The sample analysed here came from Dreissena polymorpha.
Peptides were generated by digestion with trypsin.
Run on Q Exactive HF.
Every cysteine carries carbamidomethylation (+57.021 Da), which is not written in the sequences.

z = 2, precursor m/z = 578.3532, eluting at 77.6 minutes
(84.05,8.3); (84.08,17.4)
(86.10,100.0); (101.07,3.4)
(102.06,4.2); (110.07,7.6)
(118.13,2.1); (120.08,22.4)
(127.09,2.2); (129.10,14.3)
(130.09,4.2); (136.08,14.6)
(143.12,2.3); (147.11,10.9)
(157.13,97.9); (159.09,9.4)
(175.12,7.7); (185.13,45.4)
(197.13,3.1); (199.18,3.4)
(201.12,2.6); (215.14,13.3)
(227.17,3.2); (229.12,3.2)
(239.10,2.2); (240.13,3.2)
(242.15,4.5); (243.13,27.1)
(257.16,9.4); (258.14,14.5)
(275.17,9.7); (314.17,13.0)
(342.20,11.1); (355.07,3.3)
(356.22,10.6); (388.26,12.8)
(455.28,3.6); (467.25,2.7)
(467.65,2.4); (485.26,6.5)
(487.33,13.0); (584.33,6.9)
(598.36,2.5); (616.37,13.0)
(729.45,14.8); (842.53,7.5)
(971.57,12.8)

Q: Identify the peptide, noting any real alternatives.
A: AIELLEVLQK
Match probability: 0.99

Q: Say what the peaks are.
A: imm E-H2O (84.05), imm K-NH3 (84.08), imm L/I (86.10), imm Q (101.07), imm E (102.06), y1-H2O (129.10), y1-NH3 (130.09), y1 (147.11), a2 (157.13), b2 (185.13), internal LL-CO (199.18), internal EV-CO (201.12), internal IE-CO (215.14), internal LL (227.17), internal EV (229.12), internal LQ (242.15), internal IE (243.13), y2-H2O (257.16), y2-NH3 (258.14), y2 (275.17), b3 (314.17), internal LEV (342.20), y6-H2O++ (356.22), y3 (388.26), internal LLEV (455.28), internal ELLE (485.26), y4 (487.33), y5-H2O (598.36), y5 (616.37), y6 (729.45), y7 (842.53), y8 (971.57)

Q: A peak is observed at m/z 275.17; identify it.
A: The ion y2 accounts for m/z 275.17: the last 2 residues (QK), charge 1+.

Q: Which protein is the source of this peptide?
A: Protein lin-7 homolog (DPMN_011334, A0A9D4N4V4), residues 17 to 26.